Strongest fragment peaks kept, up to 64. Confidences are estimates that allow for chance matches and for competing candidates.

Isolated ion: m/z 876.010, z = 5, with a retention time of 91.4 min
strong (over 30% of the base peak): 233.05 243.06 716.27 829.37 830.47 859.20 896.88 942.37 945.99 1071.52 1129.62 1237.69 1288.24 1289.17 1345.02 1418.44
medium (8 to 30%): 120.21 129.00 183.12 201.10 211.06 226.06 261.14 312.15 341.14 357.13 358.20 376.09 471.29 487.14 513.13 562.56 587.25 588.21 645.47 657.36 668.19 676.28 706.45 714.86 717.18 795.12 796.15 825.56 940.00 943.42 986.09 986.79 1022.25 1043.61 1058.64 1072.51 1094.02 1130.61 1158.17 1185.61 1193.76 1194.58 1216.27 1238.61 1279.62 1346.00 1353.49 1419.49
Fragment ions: {"y2 +EL": 261.14, "y3 +D": 376.09, "y4 +H": 513.13, "y5 +Y": 676.28, "y9": 1216.27, "y10 +H": 1353.49, "y15 2+": 986.09, "y17 2+ +TD": 1094.02, "y18 2+ +A": 1129.62, "y20 2+ +SE": 1237.69, "y20 3+": 825.56, "y21 2+ +T": 1288.24, "y21 3+": 859.20, "y22 2+ +L": 1345.02, "y22 3+": 896.88, "y23 2+ +F": 1418.44, "y23 3+": 945.99, "b5": 587.25, "b6 +E": 716.27, "b7 +I": 829.37, "b8 +L": 942.37, "b9 +E": 1071.52, "b11 2+ +NQ": 657.36, "b12 2+ +D": 714.86, "y2-H2O": 243.06, "b3-NH3": 312.15, "b6 isotope": 717.18, "b7 isotope": 830.47, "b8 isotope": 943.42, "b9 isotope": 1072.51}
Candidates: {"KLSEEEILENQDLFLTSEATDYGRQLHDDYFYHDEL": "very strong, 99%"}
PTMs: none
Chemical formula: C194H283N47O69
Intensity explained: 64%

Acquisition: Sample source (organism): Mus musculus. The sample: strain: Swiss; material: brain synaptic membrane fraction; time: postnatal day 15; extract: co-immunoprecipitation, on-bead tryptic digest. For digestion, trypsin was used. Setup: Orbitrap Fusion, HCD. Fragments were measured at unit resolution, so match them within 0.5 m/z.